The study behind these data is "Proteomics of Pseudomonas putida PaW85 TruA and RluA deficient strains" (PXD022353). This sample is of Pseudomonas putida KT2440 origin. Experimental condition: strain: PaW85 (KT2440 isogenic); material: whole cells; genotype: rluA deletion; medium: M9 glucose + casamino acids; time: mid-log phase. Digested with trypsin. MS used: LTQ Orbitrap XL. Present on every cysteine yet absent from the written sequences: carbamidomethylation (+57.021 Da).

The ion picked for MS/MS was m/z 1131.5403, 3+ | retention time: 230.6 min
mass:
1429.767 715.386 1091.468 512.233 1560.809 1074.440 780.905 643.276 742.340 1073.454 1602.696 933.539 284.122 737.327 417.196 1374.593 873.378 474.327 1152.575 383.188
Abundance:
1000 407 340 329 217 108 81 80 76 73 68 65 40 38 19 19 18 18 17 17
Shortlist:
1) TTDVTGNCELPEGVEMVMPGDNIQMTVTLIK (90%)
Calculated mass: 3391.6020 Da
Mass error: -0.8 ppm
Explained intensity: 95%
Bonds covered: 8 of 30
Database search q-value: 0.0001
Measured neutral mass: 3391.599 Da
Order not fixed by the main ion series: T1-V4, T5-L10, P11-G13, V14-E15, M16-V17, P19-I23, Q24-V27, T28-K31
Assigned peaks:
int. PEG 284.122
int. PEGV 383.188
b4 417.196
y4 474.327
int. PEGVE 512.233
int. PEGVEM 643.276
y13^2+ 715.386
y14^2+ 780.905
y8 933.539
b10-H2O 1073.454
b10-NH3 1074.440
b10 1091.468
b13 1374.593
y13 1429.767
y14 1560.809
b15 1602.696